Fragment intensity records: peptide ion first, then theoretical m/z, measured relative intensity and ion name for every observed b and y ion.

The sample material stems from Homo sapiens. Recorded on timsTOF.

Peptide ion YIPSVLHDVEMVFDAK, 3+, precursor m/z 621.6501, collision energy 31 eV
218.150 (26.1) <y2>
277.155 (26.3) <b2>
333.177 (14.0) <y3>
469.736 (25.7) <y8^2>
579.314 (11.7) <y5>
595.779 (16.4) <y10^2>
652.321 (11.0) <y11^2>
701.855 (7.6) <y12^2>
710.354 (6.7) <y6>
745.371 (25.7) <y13^2>
793.898 (100.0) <y14^2>
839.397 (22.5) <y7>
938.465 (18.6) <y8>
1053.492 (15.8) <y9>
1190.551 (22.0) <y10>

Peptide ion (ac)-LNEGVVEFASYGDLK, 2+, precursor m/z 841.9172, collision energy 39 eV
270.145 (48.2) <b2>
375.224 (23.9) <y3>
399.187 (12.4) <b3>
432.245 (50.4) <y4>
456.209 (100.0) <b4>
555.277 (41.3) <b5>
595.309 (32.6) <y5>
654.346 (26.1) <b6>
682.341 (39.5) <y6>
753.378 (33.0) <y7>
783.388 (13.8) <b7>
900.446 (60.5) <y8>
930.457 (29.8) <b8>
1029.489 (54.2) <y9>
1088.526 (18.3) <b10>
1128.557 (48.2) <y10>
1227.626 (24.8) <y11>
1251.589 (21.1) <b11>
1284.647 (22.5) <y12>
1413.690 (22.0) <y13>
1536.722 (21.6) <b14>

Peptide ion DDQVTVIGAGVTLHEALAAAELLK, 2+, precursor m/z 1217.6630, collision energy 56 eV
373.281 (81.1) <y3>
458.188 (94.4) <b4>
502.324 (100.0) <y4>
559.236 (90.0) <b5>
573.361 (32.2) <y5>
658.304 (51.1) <b6>
771.388 (63.3) <b7>
956.468 (60.0) <b10>
1055.537 (66.7) <b11>
1165.658 (86.7) <y11>
1478.858 (36.7) <y14>
1535.879 (41.1) <y15>
1606.807 (36.7) <b16>
1606.916 (46.7) <y16>

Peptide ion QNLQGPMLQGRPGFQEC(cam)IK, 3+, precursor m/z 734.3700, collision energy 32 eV
339.168 (56.1) <y5^2>
356.193 (100.0) <b3>
420.228 (76.8) <y3>
484.251 (56.7) <b4>
489.739 (89.6) <y8^2>
549.270 (54.9) <y4>
596.301 (61.0) <y10^2>
660.846 (48.2) <b12^2>
830.919 (53.7) <y14^2>
859.429 (82.9) <y15^2>
923.459 (64.0) <y16^2>
980.001 (26.8) <y17^2>

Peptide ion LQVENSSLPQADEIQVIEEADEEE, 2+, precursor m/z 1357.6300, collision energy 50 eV
671.336 (100.0) <b6>
758.368 (82.5) <b7>
850.295 (77.5) <y7>
871.452 (71.2) <b8>
963.379 (92.5) <y8>
1167.600 (57.5) <b11>
1190.506 (48.8) <y10>
1303.590 (60.0) <y11>

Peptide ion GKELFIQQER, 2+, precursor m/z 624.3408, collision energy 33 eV
304.162 (95.5) <y2>
315.166 (74.6) <b3>
428.250 (45.5) <b4>
432.220 (82.8) <y3>
560.279 (25.4) <y4>
575.319 (70.2) <b5>
673.363 (94.8) <y5>
688.403 (74.6) <b6>
820.431 (100.0) <y6>
933.515 (26.9) <y7>
1062.558 (29.1) <y8>

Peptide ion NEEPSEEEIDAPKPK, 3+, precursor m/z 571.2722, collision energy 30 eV
244.093 (29.2) <b2>
328.192 (25.5) <y6^2>
372.261 (17.9) <y3>
373.135 (36.3) <b3>
384.734 (20.6) <y7^2>
449.256 (55.9) <y8^2>
469.313 (37.0) <y4>
470.188 (20.3) <b4>
540.350 (23.5) <y5>
557.220 (38.0) <b5>
621.814 (27.2) <y11^2>
655.377 (22.5) <y6>
670.341 (100.0) <y12^2>
686.263 (10.3) <b6>
734.862 (24.8) <y13^2>
768.461 (43.6) <y7>
815.305 (16.4) <b7>
897.504 (13.5) <y8>
944.348 (19.4) <b8>
1026.547 (15.4) <y9>
1242.621 (41.9) <y11>

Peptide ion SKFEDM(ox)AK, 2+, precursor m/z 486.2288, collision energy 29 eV
216.134 (5.5) <b2>
363.203 (8.1) <b3>
365.185 (16.7) <y3>
480.212 (11.8) <y4>
492.245 (4.9) <b4>
607.272 (7.0) <b5>
609.255 (37.1) <y5>
754.308 (4.2) <b6>
756.323 (100.0) <y6>
825.345 (6.4) <b7>
884.418 (4.9) <y7>

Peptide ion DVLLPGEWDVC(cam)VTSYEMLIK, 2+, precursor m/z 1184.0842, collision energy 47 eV
328.187 (46.5) <b3>
441.271 (100.0) <b4>
504.321 (26.1) <y4>
633.364 (68.2) <y5>
724.388 (34.4) <b7>
883.459 (39.5) <y7>
910.467 (37.6) <b8>
984.507 (43.9) <y8>
1025.494 (34.4) <b9>
1124.562 (33.1) <b10>
1243.606 (33.1) <y10>
1342.675 (49.7) <y11>
1457.701 (21.7) <y12>

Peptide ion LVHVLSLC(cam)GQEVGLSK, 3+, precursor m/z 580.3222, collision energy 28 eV
234.145 (44.7) <y2>
347.229 (19.9) <y3>
350.219 (23.3) <b3>
380.714 (42.8) <y7^2>
381.747 (34.6) <b7^2>
404.250 (52.2) <y4>
449.287 (51.5) <b4>
489.240 (63.9) <y9^2>
490.273 (58.3) <b9^2>
503.319 (51.9) <y5>
545.782 (56.8) <y10^2>
554.303 (38.4) <b10^2>
562.371 (64.6) <b5>
618.824 (24.1) <b11^2>
632.361 (49.6) <y6>
649.403 (67.3) <b6>
668.358 (48.1) <b12^2>
760.420 (19.9) <y7>
762.487 (47.8) <b7>
763.903 (26.7) <y14^2>
817.441 (100.0) <y8>
922.518 (29.7) <b8>
977.472 (27.1) <y9>
979.539 (26.7) <b9>
1090.556 (18.0) <y10>
1107.598 (27.8) <b10>
1177.588 (13.2) <y11>
1236.641 (24.8) <b11>

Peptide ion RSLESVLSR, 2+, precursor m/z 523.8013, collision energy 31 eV
262.151 (5.2) <y2>
357.224 (8.0) <b3>
375.235 (7.3) <y3>
474.303 (9.7) <y4>
486.267 (9.5) <b4>
561.336 (100.0) <y5>
573.299 (6.7) <b5>
672.367 (3.7) <b6>

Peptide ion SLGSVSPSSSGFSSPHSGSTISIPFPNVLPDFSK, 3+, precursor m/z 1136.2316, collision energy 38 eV
258.145 (100.0) <b3>
345.177 (31.8) <b4>
381.213 (29.7) <y3>
444.245 (30.2) <b5>
531.277 (46.1) <b6>
593.293 (46.1) <y5>
630.835 (29.7) <y11^2>
706.377 (19.5) <y6>
715.362 (44.1) <b8>
730.893 (68.7) <y13^2>
787.435 (23.6) <y14^2>
802.394 (31.8) <b9>
805.445 (46.1) <y7>
881.475 (30.2) <y16^2>
919.488 (33.8) <y8>
946.448 (38.5) <b11>
973.958 (41.5) <b21^2>
1016.541 (30.2) <y9>
1017.474 (69.7) <b22^2>
1070.557 (36.9) <y20^2>
1074.016 (53.9) <b23^2>
1114.073 (52.3) <y21^2>
1122.543 (59.0) <b24^2>
1157.589 (37.4) <y22^2>
1163.609 (33.3) <y10>
1180.548 (38.5) <b13>
1196.077 (27.7) <b25^2>
1260.662 (35.4) <y11>
1303.150 (40.5) <y25^2>
1351.159 (49.2) <b28^2>
1407.701 (44.1) <b29^2>
1438.709 (72.3) <y28^2>
1460.778 (24.1) <y13>
1482.225 (56.4) <y29^2>
1573.862 (16.4) <y14>
1630.791 (42.6) <b33^2>